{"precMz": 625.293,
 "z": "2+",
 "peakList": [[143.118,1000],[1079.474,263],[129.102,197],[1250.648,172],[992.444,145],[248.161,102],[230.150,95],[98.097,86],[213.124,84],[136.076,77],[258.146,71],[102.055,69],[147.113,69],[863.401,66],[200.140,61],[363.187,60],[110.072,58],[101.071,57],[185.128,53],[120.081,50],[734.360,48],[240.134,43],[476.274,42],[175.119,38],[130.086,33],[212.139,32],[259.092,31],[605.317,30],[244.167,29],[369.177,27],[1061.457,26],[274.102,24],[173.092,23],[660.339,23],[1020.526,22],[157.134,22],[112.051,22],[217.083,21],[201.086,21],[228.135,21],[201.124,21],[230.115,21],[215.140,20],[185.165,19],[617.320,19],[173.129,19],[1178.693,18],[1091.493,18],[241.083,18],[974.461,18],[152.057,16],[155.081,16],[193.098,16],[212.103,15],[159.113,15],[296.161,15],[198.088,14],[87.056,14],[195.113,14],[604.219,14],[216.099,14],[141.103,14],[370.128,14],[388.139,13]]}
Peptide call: [Carbamidomethyl]-ISEEEELDTK [probable]
Molecular formula: C51H84N12O24 | Calculated monoisotopic mass: 1248.5721 Da | Share of listed intensity explained: 65% | Bonds covered: 9 of 9 | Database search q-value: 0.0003 | Precursor neutral mass: 1248.571 Da | Stretches of unproven order: none
Fragment matches: 143.118 a1 | 1079.474 y9 | 129.102 y1-18 | 992.444 y8 | 248.161 y2 | 230.150 a2 | 258.146 b2 | 102.055 imm E | 147.113 y1 | 863.401 y7 | 363.187 y3 | 734.360 y6 | 240.134 b2-18 | 476.274 y4 | 130.086 y1-17 | 259.092 internal EE | 605.317 y5 | 369.177 b3-18 | 1061.457 y9-18 | 217.083 internal SE | 241.083 internal EE-18 | 370.128 internal EEE-18 | 388.139 internal EEE

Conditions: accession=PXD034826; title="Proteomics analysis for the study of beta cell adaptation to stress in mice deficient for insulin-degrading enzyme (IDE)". In terms of species, the sample is from Mus musculus. The study asks how deficiency of insulin-degrading enzyme (IDE) affects protein homeostasis and the unfolded protein response in pancreatic beta cells. Islets from three IDE knockout and three wild-type non-obese diabetic (NOD) mice were compared by label-free proteomics, each sample injected three times. Sample conditions: strain: NOD; material: pancreatic islets. The proteins were cleaved with trypsin. Acquisition was done on timsTOF. Processing: isotope clusters collapsed and converted to charge 1; other peaks left as measured.